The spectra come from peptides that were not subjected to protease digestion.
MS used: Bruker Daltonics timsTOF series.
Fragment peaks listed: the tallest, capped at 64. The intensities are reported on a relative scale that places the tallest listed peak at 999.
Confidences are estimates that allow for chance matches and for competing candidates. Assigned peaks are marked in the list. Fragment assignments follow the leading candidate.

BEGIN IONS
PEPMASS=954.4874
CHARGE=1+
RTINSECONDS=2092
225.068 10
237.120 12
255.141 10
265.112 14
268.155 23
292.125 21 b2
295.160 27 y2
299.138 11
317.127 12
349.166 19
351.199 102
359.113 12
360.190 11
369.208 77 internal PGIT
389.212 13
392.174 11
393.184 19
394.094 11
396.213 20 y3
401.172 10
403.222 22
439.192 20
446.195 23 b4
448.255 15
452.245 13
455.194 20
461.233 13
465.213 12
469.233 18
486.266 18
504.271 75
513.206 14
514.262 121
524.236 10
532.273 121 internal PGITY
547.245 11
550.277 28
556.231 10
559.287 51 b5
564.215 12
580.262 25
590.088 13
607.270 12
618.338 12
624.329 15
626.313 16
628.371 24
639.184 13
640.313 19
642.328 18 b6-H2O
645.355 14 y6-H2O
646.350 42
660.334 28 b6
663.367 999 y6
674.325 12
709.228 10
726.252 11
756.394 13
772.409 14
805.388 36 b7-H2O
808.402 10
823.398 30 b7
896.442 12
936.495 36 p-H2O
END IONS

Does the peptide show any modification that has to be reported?
No, there is none to report.

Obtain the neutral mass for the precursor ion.
Using (m/z − 1.00728) × 1, the mass is 953.480 Da.

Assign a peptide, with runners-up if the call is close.
YQPGITYI - 99%

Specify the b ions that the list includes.
b2, b4, b5, b6 and b7.

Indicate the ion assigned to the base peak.
m/z 663.367 corresponds to y6, i.e. the last 6 residues (PGITYI), charge 1+.

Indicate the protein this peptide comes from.
Protein argonaute-3 (AGO3, Q9H9G7), residues 699 to 706 (not unique: other genes encoding it, 1).